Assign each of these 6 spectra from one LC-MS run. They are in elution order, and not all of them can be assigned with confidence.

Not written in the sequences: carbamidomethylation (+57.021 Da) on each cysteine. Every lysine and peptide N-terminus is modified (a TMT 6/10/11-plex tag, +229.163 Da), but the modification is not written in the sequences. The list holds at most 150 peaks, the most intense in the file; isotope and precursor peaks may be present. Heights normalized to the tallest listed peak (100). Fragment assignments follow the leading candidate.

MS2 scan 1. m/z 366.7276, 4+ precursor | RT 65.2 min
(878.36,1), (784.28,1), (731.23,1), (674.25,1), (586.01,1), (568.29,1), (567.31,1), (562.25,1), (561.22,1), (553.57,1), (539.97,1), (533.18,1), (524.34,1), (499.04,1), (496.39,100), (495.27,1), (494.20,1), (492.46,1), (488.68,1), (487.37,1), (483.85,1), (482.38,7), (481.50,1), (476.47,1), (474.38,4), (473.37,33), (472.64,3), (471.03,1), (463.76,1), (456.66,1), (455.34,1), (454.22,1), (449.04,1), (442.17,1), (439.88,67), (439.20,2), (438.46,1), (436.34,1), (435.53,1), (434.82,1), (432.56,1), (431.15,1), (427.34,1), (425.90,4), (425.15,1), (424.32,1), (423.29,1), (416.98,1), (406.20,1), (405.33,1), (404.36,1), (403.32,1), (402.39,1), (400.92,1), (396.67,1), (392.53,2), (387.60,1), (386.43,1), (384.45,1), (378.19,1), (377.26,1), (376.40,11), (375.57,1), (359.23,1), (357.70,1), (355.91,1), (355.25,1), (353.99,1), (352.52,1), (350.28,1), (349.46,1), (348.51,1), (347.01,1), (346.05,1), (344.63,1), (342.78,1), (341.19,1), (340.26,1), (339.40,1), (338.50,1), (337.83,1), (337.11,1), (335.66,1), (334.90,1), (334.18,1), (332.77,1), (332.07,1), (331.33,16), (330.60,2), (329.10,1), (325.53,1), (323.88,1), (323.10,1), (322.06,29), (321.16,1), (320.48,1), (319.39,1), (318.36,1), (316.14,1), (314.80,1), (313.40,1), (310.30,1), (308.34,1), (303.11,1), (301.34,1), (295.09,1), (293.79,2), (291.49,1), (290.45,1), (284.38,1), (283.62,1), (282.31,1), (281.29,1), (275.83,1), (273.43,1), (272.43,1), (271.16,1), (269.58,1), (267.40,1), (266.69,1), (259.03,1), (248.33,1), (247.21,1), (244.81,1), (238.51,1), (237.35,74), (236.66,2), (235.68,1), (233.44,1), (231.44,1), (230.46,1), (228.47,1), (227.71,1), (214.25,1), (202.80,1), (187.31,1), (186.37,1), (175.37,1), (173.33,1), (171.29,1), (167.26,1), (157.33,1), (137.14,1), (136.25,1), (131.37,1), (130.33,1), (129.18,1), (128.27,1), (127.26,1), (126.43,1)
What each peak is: 376.40 is y1 +K, 473.37 is y2 +P, 237.35 is y2^2+, 439.88 is b6^2+, 496.39 is b7^2+ +L, 331.33 is b7^3+, 377.26 is y1 M+1, 474.38 is y2 M+1
Candidate sequences:
1) HGHLGFLPK 90%
Mods: only the fixed ones | Elemental formula: C64[13C]8H112N16[15N]2O14 | Protein: 60S ribosomal protein L3 (PAPYR_9099, A0ABQ8UBZ4)

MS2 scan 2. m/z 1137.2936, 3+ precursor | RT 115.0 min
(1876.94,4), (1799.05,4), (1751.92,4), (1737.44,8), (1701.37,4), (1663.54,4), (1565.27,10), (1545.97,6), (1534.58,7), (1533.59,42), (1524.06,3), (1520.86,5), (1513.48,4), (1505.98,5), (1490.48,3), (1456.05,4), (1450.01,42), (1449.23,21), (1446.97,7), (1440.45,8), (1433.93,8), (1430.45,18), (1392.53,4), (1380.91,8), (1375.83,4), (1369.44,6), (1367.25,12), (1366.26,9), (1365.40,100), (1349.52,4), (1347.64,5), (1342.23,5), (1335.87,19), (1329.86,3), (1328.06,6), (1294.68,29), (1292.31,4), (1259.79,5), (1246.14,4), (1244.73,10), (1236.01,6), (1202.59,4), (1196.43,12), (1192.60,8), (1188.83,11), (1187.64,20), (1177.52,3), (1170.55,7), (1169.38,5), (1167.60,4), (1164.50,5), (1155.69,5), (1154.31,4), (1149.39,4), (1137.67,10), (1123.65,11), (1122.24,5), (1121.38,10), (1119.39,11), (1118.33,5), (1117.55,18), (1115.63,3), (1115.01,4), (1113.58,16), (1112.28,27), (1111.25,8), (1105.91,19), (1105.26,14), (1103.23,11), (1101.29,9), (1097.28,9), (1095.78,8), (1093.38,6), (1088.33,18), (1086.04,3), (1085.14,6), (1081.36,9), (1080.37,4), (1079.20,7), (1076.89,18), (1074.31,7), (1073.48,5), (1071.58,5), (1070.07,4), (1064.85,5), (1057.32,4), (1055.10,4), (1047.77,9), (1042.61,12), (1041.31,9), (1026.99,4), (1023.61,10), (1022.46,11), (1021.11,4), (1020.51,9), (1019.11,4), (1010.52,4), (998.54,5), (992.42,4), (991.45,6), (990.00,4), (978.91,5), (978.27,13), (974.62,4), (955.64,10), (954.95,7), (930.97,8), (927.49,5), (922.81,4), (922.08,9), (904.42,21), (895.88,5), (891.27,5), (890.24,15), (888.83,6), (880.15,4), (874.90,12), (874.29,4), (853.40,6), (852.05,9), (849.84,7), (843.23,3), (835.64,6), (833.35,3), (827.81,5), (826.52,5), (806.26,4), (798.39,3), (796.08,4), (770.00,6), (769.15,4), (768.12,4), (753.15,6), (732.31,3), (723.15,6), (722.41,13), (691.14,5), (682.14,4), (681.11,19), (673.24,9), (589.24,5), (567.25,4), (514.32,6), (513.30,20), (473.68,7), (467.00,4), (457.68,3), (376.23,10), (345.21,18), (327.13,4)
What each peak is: 345.21 is y3 +PTQ, 513.30 is y5 +PA, 681.11 is y7 +PA, 1187.64 is y13, 1799.05 is y20, 1202.59 is b9, 722.41 is b12^2+ +VAA, 1041.31 is b19^2+, 1076.89 is b20^2+ +A, 1112.28 is b21^2+ +A, 1196.43 is b23^2+ +PA, 1244.73 is b24^2+ +P, 1294.68 is b25^2+ +V, 1449.23 is b29^2+, 1533.59 is b31^2+ +PA, 327.13 is y3-18, 1103.23 is b21-18^2+, 1440.45 is b29-18^2+, 904.42 is y10-18 or b16^2+, 514.32 is y5 M+1, 682.14 is y7 M+1, 1188.83 is y13 M+1
Candidate sequences:
1) EEPPRPVAPVAAPAPVATTAAPAPVAAPAPAPTQ 90%
Mods: only the fixed ones | Elemental formula: C152[13C]4H250N39[15N]O45 | Protein: Single-stranded TG1-3 DNA-binding protein (PAPYR_3937, A0ABQ8UKZ5)

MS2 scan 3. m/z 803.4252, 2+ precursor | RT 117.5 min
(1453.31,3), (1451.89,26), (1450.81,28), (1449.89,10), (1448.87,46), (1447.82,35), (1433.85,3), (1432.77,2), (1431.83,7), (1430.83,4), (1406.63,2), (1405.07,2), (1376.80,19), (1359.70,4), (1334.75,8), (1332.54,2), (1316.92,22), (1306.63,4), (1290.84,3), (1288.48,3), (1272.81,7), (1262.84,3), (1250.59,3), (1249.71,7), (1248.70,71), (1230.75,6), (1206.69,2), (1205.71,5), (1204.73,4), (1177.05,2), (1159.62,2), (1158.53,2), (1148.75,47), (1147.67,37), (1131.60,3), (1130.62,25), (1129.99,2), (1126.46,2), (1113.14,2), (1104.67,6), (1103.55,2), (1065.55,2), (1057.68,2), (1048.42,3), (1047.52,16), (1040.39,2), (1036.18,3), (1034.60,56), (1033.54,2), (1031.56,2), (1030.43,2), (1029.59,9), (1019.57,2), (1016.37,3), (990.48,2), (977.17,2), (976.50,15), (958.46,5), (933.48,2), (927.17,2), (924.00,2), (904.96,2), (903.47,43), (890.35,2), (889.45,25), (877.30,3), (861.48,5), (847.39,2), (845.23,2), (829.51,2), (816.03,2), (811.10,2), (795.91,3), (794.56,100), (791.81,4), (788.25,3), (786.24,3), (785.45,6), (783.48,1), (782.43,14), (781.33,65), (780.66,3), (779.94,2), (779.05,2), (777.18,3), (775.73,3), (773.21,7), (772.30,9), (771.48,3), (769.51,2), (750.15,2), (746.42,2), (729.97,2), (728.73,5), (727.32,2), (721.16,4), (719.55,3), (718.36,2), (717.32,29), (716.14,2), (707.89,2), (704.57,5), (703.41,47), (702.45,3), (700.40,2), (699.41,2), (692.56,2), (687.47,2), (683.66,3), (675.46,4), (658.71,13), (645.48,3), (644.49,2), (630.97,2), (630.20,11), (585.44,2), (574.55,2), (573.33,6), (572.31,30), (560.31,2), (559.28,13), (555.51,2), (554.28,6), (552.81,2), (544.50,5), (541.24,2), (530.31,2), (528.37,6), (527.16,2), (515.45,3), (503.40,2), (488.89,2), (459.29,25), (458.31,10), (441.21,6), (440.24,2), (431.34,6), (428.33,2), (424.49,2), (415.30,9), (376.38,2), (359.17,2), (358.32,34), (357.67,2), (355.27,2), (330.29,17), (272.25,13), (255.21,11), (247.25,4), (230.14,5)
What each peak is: 272.25 is y2 +PR, 458.31 is y3 +W, 559.28 is y4 +T, 630.20 is y5 +A, 717.32 is y6 +S, 903.47 is y7 +W, 1034.60 is y8 +M, 1147.67 is y9 +L, 1248.70 is y10 +T, 358.32 is b1 +Q, 459.29 is b2 +T, 572.31 is b3 +L, 703.41 is b4 +M, 889.45 is b5 +W, 976.50 is b6 +S, 1047.52 is b7 +A, 1148.75 is b8 +T, 1334.75 is b9 +W, 1431.83 is b10 +P, 255.21 is y2-17, 554.28 is b3-18, 958.46 is b6-18, 1029.59 is b7-18, 330.29 is a1, 431.34 is a2, 544.50 is a3, 675.46 is a4, 1130.62 is b8-18 or y9-17, 794.56 is prec-18^2+, 560.31 is y4 M+1, 573.33 is b3 M+1, 704.57 is b4 M+1, 718.36 is y6 M+1, 890.35 is b5 M+1, 1048.42 is b7 M+1, 1249.71 is y10 M+1, 1432.77 is b10 M+1
Candidate sequences:
1) QTLMWSATWPR 99%
Mods: only the fixed ones | Elemental formula: C71[13C]4H113N18[15N]O18S | Protein: RNA helicase (PAPYR_3459, A0ABQ8UQV3)

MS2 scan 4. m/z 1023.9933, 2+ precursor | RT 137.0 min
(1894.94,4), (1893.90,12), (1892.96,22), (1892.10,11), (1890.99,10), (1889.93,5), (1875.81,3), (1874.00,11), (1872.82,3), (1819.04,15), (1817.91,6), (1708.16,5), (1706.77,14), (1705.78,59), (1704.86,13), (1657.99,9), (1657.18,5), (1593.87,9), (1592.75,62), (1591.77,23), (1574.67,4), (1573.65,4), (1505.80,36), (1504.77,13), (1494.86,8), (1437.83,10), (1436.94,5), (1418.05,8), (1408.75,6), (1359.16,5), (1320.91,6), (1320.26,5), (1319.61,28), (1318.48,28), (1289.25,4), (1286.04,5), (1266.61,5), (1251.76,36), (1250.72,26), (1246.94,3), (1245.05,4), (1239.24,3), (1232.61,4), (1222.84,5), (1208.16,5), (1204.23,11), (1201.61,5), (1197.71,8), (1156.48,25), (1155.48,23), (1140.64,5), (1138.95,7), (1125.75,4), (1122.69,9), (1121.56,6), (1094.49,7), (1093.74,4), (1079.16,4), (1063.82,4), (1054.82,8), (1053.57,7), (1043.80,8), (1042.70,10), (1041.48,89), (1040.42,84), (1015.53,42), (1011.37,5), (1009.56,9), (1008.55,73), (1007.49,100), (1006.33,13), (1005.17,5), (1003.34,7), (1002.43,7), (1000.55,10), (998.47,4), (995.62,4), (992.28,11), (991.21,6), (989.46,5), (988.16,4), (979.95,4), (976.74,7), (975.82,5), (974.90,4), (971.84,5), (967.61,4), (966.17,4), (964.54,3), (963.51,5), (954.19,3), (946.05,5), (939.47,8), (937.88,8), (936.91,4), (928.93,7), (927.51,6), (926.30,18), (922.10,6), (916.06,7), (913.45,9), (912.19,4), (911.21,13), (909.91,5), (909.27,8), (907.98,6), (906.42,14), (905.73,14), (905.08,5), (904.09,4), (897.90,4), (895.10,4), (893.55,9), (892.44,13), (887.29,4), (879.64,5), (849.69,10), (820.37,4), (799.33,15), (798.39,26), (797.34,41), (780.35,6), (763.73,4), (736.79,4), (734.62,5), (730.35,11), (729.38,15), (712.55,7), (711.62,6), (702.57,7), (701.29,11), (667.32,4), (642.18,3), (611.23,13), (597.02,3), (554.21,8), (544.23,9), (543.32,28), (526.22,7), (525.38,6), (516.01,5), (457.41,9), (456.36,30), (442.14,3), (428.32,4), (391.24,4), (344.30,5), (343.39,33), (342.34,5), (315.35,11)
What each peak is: 391.24 is y3 +SER, 554.21 is y4 +Y, 611.23 is y5 +G, 797.34 is y6 +W, 926.30 is y7 +E, 1040.42 is y8 +N, 1155.48 is y9 +D, 1318.48 is y10 +Y, 1591.77 is y12 +SW, 343.39 is b1 +I, 456.36 is b2 +L, 543.32 is b3 +S, 729.38 is b4 +W, 892.44 is b5 +Y, 1007.49 is b6 +D, 1121.56 is b7 +N, 1250.72 is b8 +E, 1872.82 is b13, 780.35 is y6-17, 1573.65 is y12-18, 525.38 is b3-18, 989.46 is b6-18, 1232.61 is b8-18, 315.35 is a1, 428.32 is a2, 457.41 is b2 M+1, 544.23 is b3 M+1, 798.39 is y6 M+1, 893.55 is b5 M+1, 1008.55 is b6 M+1, 1319.61 is y10 M+1
Candidate sequences:
1) ILSWYDNEWGYSER 99%
Mods: only the fixed ones | Elemental formula: C92[13C]4H132N21[15N]O28 | Protein: Glyceraldehyde-3-phosphate dehydrogenase (GAPDH3, A0SNX1)

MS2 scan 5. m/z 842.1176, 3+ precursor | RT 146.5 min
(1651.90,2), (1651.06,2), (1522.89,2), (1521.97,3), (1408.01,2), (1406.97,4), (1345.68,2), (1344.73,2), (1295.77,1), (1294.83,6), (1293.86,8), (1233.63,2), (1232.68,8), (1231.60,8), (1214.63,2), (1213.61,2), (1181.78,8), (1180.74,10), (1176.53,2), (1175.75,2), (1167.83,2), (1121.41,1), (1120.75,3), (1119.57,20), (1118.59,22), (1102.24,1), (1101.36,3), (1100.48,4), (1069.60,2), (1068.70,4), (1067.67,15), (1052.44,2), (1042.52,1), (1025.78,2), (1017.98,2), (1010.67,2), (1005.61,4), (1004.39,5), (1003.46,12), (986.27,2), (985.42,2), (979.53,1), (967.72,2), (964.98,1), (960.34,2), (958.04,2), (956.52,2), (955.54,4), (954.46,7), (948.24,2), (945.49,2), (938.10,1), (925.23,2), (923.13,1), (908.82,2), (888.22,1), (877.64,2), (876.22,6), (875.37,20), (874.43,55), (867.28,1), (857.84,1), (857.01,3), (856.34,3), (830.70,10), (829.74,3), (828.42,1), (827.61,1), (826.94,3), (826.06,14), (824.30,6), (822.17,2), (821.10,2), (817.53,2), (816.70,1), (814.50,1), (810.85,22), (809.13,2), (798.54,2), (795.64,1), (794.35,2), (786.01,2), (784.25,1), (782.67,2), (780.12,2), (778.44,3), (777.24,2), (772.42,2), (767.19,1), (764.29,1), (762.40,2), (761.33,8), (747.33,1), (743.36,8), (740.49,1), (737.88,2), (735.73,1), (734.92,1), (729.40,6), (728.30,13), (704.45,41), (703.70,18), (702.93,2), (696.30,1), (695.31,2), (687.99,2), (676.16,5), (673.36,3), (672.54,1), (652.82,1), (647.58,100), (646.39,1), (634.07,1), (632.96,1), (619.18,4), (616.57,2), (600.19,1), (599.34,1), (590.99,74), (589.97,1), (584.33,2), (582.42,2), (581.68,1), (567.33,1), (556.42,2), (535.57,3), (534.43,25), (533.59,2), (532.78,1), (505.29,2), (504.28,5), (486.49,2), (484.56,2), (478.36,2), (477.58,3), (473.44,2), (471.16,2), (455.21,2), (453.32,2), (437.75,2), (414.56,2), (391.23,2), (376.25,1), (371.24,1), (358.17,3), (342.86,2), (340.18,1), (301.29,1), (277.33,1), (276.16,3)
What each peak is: 276.16 is y2 +TR, 504.28 is y4 +LD, 619.18 is y5 +D, 874.43 is y8 +PTG, 1003.46 is y9 +E, 1118.59 is y10 +D, 1231.60 is y11 +L, 616.57 is y11^2+, 786.01 is y14^2+ +LLL, 728.30 is b5, 534.43 is b8^2+ +PEL, 1180.74 is b9 +L, 590.99 is b9^2+, 1293.86 is b10 +L, 647.58 is b10^2+, 1406.97 is b11 +L, 703.70 is b11^2+, 1521.97 is b12 +D, 1651.06 is b13 +E, 826.06 is b13^2+, 925.23 is b15^2+ +PT, 1175.75 is b20^2+, 985.42 is y9-18, 1213.61 is y11-18, 1067.67 is b8 or b18^2+, 505.29 is y4 M+1, 875.37 is y8 M+1, 1004.39 is y9 M+1, 1181.78 is b9 M+1, 1214.63 is y11-18 M+1, 1294.83 is b10 M+1, 1408.01 is b11 M+1, 1522.89 is b12 M+1, 1651.90 is b13 M+1
Candidate sequences:
1) ALANEPELLLLDEPTGDLDTR 99%
Mods: only the fixed ones | Elemental formula: C107[13C]4H183N26[15N]O39 | Protein: ABC transporter H family member 2 (PAPYR_9321, A0ABQ8UCT6)

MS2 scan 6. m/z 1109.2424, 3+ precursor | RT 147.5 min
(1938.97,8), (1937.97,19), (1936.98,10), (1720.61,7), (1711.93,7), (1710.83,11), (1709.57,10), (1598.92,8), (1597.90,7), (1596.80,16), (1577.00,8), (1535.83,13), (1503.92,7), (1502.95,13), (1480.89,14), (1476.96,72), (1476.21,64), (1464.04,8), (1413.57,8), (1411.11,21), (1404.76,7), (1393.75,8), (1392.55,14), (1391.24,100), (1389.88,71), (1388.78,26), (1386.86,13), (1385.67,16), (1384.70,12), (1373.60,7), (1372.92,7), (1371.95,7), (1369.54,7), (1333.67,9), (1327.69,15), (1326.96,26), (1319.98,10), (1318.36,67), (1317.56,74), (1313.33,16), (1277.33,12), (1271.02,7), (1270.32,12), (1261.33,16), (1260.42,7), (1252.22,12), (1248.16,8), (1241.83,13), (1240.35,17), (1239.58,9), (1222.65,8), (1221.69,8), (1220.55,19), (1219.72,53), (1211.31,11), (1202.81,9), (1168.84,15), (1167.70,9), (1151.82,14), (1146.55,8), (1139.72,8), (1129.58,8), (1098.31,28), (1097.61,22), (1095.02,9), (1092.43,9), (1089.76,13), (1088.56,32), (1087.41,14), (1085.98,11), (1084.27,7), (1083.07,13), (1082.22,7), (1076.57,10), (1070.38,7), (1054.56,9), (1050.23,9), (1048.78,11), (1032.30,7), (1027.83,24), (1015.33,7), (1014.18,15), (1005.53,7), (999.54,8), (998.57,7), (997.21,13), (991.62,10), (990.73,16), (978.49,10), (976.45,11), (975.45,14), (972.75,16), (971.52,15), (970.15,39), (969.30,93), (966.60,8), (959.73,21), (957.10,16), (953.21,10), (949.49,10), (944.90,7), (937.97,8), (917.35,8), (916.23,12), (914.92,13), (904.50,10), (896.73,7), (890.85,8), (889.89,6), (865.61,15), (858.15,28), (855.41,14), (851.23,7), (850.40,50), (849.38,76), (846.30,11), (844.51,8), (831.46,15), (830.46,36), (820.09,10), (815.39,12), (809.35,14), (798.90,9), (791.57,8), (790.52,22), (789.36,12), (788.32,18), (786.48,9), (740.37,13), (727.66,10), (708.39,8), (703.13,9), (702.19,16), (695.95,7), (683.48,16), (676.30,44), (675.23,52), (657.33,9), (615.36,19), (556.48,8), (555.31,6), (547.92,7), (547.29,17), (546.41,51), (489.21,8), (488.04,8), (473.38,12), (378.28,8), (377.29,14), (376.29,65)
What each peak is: 376.29 is y1 +K, 546.41 is y3 +GL, 990.73 is y7, 1219.72 is y9 +ND, 1389.88 is y11 +GL, 1502.95 is y12 +L, 865.61 is y14^2+ +LN, 1088.56 is y18^2+, 1476.96 is y26^2+, 615.36 is b5, 849.38 is b7 +SM(ox), 1596.80 is b14, 798.90 is b14^2+, 855.41 is b15^2+ +L, 1936.98 is b17 +NL, 969.30 is b17^2+, 1168.84 is b21^2+, 1476.21 is b27^2+, 1598.92 is y13-18, 377.29 is y1 M+1, 547.29 is y3 M+1, 850.40 is b7 M+1, 991.62 is y7 M+1, 1220.55 is y9 M+1, 1503.92 is y12 M+1, 1597.90 is b14 M+1
Candidate sequences:
1) SGAAVSM(ox)PGM(ox)MDTVLNLGLNDTTIEGLK 55%
2) SGAAVSM(ox)PGMM(ox)DTVLNLGLNDTTIEGLK 35%
3) SGAAVSMPGM(ox)M(ox)DTVLNLGLNDTTIEGLK 5%
Protein: Pyruvate, phosphate dikinase (PPDK, A0SNX6)

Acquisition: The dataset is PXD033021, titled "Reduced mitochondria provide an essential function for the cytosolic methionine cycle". The sample material stems from Paratrimastix pyriformis. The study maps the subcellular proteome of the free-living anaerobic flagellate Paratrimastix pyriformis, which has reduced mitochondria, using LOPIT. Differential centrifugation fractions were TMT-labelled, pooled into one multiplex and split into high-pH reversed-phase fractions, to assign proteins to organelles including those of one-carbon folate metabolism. Sample details: material: cells; tmt channels: differential centrifugation subcellular fractions (LOPIT). The proteins underwent trypsin digestion. Measured on Orbitrap Fusion (CID). Expect fragment mass errors of up to 0.5 m/z.